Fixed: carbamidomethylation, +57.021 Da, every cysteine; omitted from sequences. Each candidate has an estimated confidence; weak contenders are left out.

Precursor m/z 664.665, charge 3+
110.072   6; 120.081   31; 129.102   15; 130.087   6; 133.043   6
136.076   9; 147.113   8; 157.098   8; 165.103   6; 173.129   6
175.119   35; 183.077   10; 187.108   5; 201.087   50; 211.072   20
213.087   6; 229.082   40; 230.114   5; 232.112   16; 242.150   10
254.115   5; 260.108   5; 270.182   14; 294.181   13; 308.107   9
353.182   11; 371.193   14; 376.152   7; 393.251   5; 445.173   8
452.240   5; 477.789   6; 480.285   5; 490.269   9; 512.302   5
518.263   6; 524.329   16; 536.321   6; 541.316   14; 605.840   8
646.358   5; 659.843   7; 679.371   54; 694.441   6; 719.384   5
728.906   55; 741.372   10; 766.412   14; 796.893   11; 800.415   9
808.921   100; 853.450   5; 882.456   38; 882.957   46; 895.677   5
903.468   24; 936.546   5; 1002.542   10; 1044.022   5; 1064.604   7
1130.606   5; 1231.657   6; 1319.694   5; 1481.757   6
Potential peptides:
* (ac)-DAFCVFEQNQGLPLRR: 90%
Protein: Amine oxidase [copper-containing] 3 (AOC3, Q16853); Organism: Homo sapiens
Fragment matches: Imm-F = 120.081, Imm-C(cam) = 133.043, y1 = 175.119, a2 = 201.087, b2-H2O = 211.072, b2 = 229.082, internal CV-CO = 232.112, internal CV = 260.108, internal FC = 308.107, b3 = 376.152, y4-NH3 = 524.329, y9++ = 541.316, y10++ = 605.840, y11++ = 679.371, y6-NH3 = 694.441, y12++ = 728.906, y13-NH3++ = 800.415, y13++ = 808.921, y14++ = 882.456, y14++ M+1 = 882.957, y8-NH3 = 936.546, y9-NH3 = 1064.604

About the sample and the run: Source organism: Homo sapiens. Experimental condition: clinical group: histologically normal; time: adult; material: prostate; extract: SDS-PAGE gel protein fractionation; method: gel fractionation, LTQ Orbitrap Elite; fraction: 09. The digesting enzyme was trypsin. Note that fragmentation was by HCD.